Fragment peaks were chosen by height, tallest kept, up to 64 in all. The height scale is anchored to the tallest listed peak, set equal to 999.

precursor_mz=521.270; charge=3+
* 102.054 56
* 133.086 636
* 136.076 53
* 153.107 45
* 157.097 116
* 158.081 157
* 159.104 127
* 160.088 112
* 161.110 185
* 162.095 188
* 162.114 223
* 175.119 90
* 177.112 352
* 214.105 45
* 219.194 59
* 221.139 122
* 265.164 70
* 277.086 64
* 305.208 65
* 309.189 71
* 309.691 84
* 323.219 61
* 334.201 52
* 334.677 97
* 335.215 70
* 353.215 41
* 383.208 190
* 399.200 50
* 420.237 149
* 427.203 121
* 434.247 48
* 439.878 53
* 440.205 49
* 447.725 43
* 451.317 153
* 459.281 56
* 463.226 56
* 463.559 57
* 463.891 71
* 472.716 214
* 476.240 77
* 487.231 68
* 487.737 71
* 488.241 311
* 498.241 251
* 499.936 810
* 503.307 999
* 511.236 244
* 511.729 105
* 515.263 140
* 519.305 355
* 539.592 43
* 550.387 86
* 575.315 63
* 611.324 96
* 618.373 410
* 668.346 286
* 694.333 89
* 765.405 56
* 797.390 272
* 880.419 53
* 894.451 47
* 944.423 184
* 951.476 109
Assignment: (itraq8)-DVVM(ox)Q(deam)GLAHDR
Posterior probability: 99%
Close rivals: -
PTMs: an iTRAQ 8-plex tag on the N-terminus, oxidation on M4 and deamidation on Q5
Formula: C58[13C]7H108N19[15N]O22S
Explained intensity: 40%
Backbone bonds with an ion: 9 of 10
Protein match: Threonine synthase N-terminal domain-containing protein (PTTT1_LOCUS20348, A0A8J9SKX7)
Species: Phaeodactylum tricornutum
Neutral mass: 1560.788 Da
Stretches of unproven order: H9-D10
Ions assigned:
* 102.054 56 none
* 133.086 636 none
* 136.076 53 none
* 153.107 45 none
* 157.097 116 none
* 158.081 157 none
* 159.104 127 none
* 160.088 112 none
* 161.110 185 none
* 162.095 188 none
* 162.114 223 none
* 175.119 90 y1
* 177.112 352 none
* 214.105 45 y3^2
* 219.194 59 none
* 221.139 122 none
* 265.164 70 none
* 277.086 64 none
* 305.208 65 none
* 309.189 71 none
* 309.691 84 none
* 323.219 61 none
* 334.201 52 none
* 334.677 97 y6^2
* 335.215 70 none
* 353.215 41 none
* 383.208 190 none
* 399.200 50 y7^2
* 420.237 149 b1
* 427.203 121 y3
* 434.247 48 none
* 439.878 53 none
* 440.205 49 none
* 447.725 43 none
* 451.317 153 none
* 459.281 56 none
* 463.226 56 none
* 463.559 57 none
* 463.891 71 none
* 472.716 214 y8^2
* 476.240 77 none
* 487.231 68 none
* 487.737 71 none
* 488.241 311 none
* 498.241 251 y4
* 499.936 810 parent-CH4SO^3
* 503.307 999 none
* 511.236 244 none
* 511.729 105 none
* 515.263 140 parent-H2O^3
* 519.305 355 b2
* 539.592 43 none
* 550.387 86 none
* 575.315 63 none
* 611.324 96 y5
* 618.373 410 b3
* 668.346 286 y6
* 694.333 89 b10^2
* 765.405 56 b4
* 797.390 272 y7
* 880.419 53 y8-CH4SO
* 894.451 47 b5
* 944.423 184 y8
* 951.476 109 b6

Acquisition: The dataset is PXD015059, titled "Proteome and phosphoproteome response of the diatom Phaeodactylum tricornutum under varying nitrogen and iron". The sample was obtained from Phaeodactylum tricornutum. Sample details: material: cells. Proteolysis was carried out with trypsin. The instrument used was LTQ Orbitrap Velos.